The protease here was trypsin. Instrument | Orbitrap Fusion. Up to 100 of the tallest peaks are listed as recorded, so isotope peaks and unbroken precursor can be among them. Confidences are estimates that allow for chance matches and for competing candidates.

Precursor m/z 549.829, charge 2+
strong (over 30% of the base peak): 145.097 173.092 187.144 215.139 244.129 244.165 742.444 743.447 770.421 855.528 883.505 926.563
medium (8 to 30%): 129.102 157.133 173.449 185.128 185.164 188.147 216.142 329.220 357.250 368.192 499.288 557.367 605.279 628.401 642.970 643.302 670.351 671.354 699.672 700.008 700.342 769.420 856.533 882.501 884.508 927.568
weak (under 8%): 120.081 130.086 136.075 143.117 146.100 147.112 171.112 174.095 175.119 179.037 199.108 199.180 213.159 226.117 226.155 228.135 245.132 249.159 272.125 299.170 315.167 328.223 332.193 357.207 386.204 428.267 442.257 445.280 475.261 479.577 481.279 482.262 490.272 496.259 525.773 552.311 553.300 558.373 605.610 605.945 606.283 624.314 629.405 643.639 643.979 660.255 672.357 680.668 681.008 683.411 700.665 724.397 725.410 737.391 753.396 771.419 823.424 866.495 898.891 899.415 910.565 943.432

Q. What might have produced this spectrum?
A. {"TAAINASILPK": "98%"}

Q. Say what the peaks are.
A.
- y1-H2O, 129.102
- y1-NH3, 130.086
- a2, 145.097
- a2 13C, 146.100
- y1, 147.112
- b2, 173.092
- b2 13C, 174.095
- b3-H2O, 226.117
- y2-H2O, 226.155
- b3, 244.129
- y2, 244.165
- b3 13C, 245.132
- int(AIN), 299.170
- y3, 357.250
- int(INAS), 386.204
- y8^2+, 428.267
- y5, 557.367
- y5 13C, 558.373
- y6, 628.401
- y6 13C, 629.405
- b8-H2O, 724.397
- y7, 742.444
- y7 13C, 743.447
- y8, 855.528
- y8 13C, 856.533
- y9, 926.563
- y9 13C, 927.568

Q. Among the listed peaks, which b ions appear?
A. b2 and b3.

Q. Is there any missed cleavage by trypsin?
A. No missed cleavages.